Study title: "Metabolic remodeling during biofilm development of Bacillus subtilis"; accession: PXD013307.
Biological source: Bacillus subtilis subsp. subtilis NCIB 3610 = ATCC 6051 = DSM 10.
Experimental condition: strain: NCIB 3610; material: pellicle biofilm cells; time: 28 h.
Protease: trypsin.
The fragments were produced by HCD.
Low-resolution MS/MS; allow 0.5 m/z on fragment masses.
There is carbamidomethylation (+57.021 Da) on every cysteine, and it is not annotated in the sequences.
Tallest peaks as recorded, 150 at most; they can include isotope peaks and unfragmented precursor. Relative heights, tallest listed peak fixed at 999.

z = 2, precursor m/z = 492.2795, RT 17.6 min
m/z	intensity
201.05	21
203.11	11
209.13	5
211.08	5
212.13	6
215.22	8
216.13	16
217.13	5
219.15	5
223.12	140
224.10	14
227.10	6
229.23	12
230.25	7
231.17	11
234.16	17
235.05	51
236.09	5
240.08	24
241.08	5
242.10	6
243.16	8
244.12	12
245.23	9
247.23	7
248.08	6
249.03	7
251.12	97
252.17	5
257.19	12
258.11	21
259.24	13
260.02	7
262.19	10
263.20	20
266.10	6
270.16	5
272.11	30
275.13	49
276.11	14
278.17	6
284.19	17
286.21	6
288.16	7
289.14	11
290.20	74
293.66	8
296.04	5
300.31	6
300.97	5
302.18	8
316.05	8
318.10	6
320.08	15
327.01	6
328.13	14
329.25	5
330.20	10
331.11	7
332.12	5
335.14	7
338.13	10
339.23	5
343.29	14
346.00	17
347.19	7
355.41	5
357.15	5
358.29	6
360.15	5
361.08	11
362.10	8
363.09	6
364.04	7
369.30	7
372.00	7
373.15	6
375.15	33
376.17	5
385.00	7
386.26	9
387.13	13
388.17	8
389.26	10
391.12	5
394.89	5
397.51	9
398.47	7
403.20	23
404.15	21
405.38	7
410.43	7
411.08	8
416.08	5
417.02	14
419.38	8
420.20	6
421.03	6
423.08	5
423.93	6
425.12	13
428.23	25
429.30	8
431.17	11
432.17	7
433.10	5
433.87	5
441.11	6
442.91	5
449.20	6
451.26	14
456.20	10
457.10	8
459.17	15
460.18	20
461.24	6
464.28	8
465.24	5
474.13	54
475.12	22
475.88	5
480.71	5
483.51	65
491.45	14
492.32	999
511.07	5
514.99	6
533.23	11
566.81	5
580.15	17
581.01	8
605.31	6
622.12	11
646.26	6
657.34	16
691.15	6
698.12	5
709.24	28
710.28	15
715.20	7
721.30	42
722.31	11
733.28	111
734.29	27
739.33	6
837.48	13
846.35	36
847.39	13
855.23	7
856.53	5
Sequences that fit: {"HISIEEKK": "99%"}
Precursor mass error: -0.3 ppm; Share of listed intensity explained: 23%; Cleavages seen: 7 of 7; Neutral mass: 982.544 Da; Order not shown by the fragments: none
Peak assignments:
ion	m/z
a2+	223.12
b2+	251.12
y2+	275.13
b3-H2O+	320.08
b3+	338.13
y3-NH3+	387.13
y3+	404.15
b4+	451.26
parent-H2O++	483.51
y4+	533.23
b5+	580.15
b5+ isotope	581.01
y5+	646.26
b6+	709.24
b6+ isotope	710.28
y6+	733.28
y6+ isotope	734.29
b7+	837.48
y7+	846.35
y7+ isotope	847.39